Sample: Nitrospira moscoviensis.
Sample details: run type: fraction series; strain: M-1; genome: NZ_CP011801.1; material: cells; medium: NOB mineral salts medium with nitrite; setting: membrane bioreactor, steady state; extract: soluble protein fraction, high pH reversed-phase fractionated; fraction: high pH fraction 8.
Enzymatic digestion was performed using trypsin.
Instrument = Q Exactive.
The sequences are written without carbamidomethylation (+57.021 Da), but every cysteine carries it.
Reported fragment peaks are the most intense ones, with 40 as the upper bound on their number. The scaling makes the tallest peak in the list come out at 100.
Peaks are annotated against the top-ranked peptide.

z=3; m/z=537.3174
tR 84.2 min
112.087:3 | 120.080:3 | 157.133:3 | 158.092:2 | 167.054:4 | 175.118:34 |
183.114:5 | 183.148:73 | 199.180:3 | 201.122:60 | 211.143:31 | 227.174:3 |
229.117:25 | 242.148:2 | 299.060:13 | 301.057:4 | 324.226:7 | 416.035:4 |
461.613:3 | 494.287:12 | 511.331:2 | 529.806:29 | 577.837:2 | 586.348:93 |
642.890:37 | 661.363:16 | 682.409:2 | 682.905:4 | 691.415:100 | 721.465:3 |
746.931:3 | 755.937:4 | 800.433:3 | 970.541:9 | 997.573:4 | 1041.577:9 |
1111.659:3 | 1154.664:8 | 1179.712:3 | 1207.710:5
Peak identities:
175.118	y1
661.363	y5
494.287	y8(2+)
529.806	y9(2+)
586.348	y10(2+)
642.890	y11(2+)
691.415	y12(2+)
755.937	y13(2+)
229.117	b2
158.092	y1-NH3
800.433	y6-NH3
970.541	y8-NH3
1041.577	y9-NH3
1154.664	y10-NH3
577.837	y10-NH3(2+)
682.409	y12-H2O(2+)
682.905	y12-NH3(2+)
746.931	y13-H2O(2+)
201.122	a2
183.148	int PI-CO
199.180	int IL-CO
211.143	int PI
227.174	int IL
242.148	int LAG
324.226	int PIL
112.087	imm(R-NH3)
120.080	imm(F)
Assignment: VEPILAGLRPLFER
How sure: 0.99
Modified residues: none
Mass error: -3.0 ppm
Intensity explained: 91%
Bond coverage: 8 of 13
From protein: Nitrogen regulatory protein P-II (glnB, A0A0K2GJU3)
Position in protein: 75-88
Residues the ladder does not order: G7-R9, P10-E13